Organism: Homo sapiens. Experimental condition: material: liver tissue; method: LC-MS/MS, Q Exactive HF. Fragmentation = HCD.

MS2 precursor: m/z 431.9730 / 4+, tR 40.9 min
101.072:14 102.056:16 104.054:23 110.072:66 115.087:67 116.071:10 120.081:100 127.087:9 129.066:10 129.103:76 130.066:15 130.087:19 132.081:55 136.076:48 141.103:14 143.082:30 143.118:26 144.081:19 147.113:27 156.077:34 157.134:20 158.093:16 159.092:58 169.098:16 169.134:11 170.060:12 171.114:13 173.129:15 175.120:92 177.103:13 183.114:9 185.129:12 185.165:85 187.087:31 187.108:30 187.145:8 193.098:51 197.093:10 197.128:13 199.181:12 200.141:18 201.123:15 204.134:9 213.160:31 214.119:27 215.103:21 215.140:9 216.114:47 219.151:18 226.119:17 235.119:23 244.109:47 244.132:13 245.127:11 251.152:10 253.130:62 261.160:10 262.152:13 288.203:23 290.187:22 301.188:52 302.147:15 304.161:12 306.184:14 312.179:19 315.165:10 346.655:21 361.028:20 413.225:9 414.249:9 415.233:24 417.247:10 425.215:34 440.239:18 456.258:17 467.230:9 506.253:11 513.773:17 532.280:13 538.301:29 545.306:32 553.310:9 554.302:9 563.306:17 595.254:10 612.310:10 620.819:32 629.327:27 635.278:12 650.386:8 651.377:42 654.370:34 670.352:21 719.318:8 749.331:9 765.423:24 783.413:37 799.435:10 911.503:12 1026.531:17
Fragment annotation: 101.072 = Imm-Q, 102.056 = Imm-E, 110.072 = Imm-H, 115.087 = a2, 143.082 = b2, 158.093 = y1-17, 159.092 = Imm-W, 175.120 = y1, 312.179 = y2, 440.239 = y3, 456.258 = y7^2+, 513.773 = y8^2+, 554.302 = y9-18^2+, 563.306 = y9^2+, 612.310 = y10-17^2+, 620.819 = y10^2+, 654.370 = y5, 670.352 = y11^2+, 783.413 = y6, 911.503 = y7, 1026.531 = y8
Leading candidate: AAGWVDVDKETLQHR
Confidence: 99%
PTMs: none
Theoretical neutral mass: 1723.8642 Da
Precursor mass error: -0.7 ppm
Intensity explained: 26%
Backbone bonds with an ion: 11 of 14
Order not fixed by the main ion series: G3-W4, T11-L12